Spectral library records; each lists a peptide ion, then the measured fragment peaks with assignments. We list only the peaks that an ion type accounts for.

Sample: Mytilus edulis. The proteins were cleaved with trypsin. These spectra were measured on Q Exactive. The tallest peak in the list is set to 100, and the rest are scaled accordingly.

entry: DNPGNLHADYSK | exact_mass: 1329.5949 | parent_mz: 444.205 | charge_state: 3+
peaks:
110.071  75 <Imm-H>, 127.086  11 <int. PG-28>, 129.102  100 <y1-18>, 130.086  49 <y1-17>
136.075  49 <Imm-Y>, 147.112  72 <y1>, 155.081  23 <int. PG>, 172.071  10 <int. GN>
199.107  12 <y3^2>, 202.082  30 <a2>, 209.103  12 <int. HA>, 212.066  21 <b2-18>
213.050  38 <b2-17>, 216.133  15 <y2-18>, 230.077  33 <b2>, 234.144  47 <y2>
251.150  12 <int. LH>, 269.124  64 <int. NPG>, 324.130  21 <int. HAD>, 360.668  22 <y6^2>
367.849  22 <y10^3>, 382.207  17 <int. PGNL>, 397.207  42 <y3>, 422.210  15 <int. GNLH>
436.225  14 <int. NLHA>, 487.194  11 <int. HADY>, 502.741  28 <y9^2>, 512.235  27 <y4>
519.269  12 <int. PGNLH>, 551.266  39 <y10^2>, 583.270  63 <y5>, 590.302  13 <int. PGNLHA>
720.329  52 <y6>, 833.407  11 <y7>, 1004.477  20 <y9>
Match confidence: near certain, 99%

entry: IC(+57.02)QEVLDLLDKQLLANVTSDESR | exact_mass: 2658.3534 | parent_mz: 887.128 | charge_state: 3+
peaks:
274.121  37 <b2>, 391.193  12 <y3>, 418.135  13 <int. C(+57.02)QE>, 457.231  16 <int. EVLD>
694.297  63 <y6>, 793.361  13 <y7>, 907.409  43 <y8>, 950.474  11 <y17-17^2>
958.991  17 <y17^2>, 978.451  100 <y9>, 1091.530  59 <y10>, 1204.611  18 <y11>
1332.673  26 <y12>, 1575.808  17 <y14>
Match confidence: near certain, 99%

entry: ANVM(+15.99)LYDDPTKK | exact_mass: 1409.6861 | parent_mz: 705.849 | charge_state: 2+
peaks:
129.102  100 <y1-18>, 130.086  22 <y1-17>, 136.075  53 <Imm-Y>, 147.113  28 <y1>
169.061  12 <b2-17>, 186.087  57 <b2>, 275.207  11 <y2>, 285.156  28 <b3>
327.202  14 <int. PTK>, 432.190  10 <b4>, 455.293  6 <y4-18>, 473.307  71 <y4>
588.333  14 <y5>, 703.359  7 <y6>, 866.427  34 <y7>, 979.509  35 <y8>
1062.544  20 <y9-64>
Match confidence: near certain, 99%